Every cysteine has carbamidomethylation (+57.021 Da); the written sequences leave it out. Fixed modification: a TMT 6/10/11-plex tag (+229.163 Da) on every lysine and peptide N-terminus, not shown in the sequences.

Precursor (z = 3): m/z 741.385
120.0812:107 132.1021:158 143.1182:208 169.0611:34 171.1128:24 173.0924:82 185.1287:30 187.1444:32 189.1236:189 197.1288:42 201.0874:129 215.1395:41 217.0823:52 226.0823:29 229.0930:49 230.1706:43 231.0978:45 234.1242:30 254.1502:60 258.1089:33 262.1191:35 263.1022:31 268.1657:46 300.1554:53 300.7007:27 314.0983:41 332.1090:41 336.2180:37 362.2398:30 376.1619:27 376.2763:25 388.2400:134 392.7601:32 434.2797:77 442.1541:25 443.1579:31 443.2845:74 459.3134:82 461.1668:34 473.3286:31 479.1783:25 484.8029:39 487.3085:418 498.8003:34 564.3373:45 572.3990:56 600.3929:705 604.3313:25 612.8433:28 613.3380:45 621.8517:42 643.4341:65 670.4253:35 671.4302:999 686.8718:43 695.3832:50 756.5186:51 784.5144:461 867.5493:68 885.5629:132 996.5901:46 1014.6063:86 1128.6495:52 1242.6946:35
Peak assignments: 120.08 is immonium F, 132.10 is y1, 171.11 is y2-H2O, 173.09 is internal-AE-CO, 185.13 is internal-LA, 187.14 is internal-LT-CO, 189.12 is y2, 197.13 is internal-LT-H2O, 201.09 is internal-AE, 215.14 is internal-LT, 217.08 is internal-DT, 229.09 is internal-NN, 230.17 is tag ion, 231.10 is internal-TE, 234.12 is internal-NF-CO, 258.11 is internal-AEG, 262.12 is internal-NF, 263.10 is internal-FD, 300.16 is y3-H2O, 314.10 is internal-DDT-H2O, 332.11 is internal-DDT, 376.16 is internal-NNF, 388.24 is b2, 459.31 is a3, 479.18 is internal-FDDT, 487.31 is b3, 572.40 is a4, 600.39 is b4, 643.43 is a5, 671.43 is b5, 756.52 is a6, 784.51 is b6, 867.55 is b7-H2O, 885.56 is b7, 996.59 is b8-H2O, 1014.61 is b8, 1128.65 is b9, 1242.69 is b10
Sequences that fit:
- GTVLALTENNFDDTIAEGI 99%
Backbone bonds with an ion: 11 of 18; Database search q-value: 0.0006; Neutral mass: 2221.133 Da; Residues the ladder does not order: G1-T2, F11-E17

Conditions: Species sampled: Homo sapiens. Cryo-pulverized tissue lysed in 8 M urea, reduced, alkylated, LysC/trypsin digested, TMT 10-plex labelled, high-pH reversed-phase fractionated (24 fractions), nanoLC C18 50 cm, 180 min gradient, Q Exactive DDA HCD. Proteins were cut into peptides with trypsin. Instrument used: Q Exactive. Fragmentation used: HCD.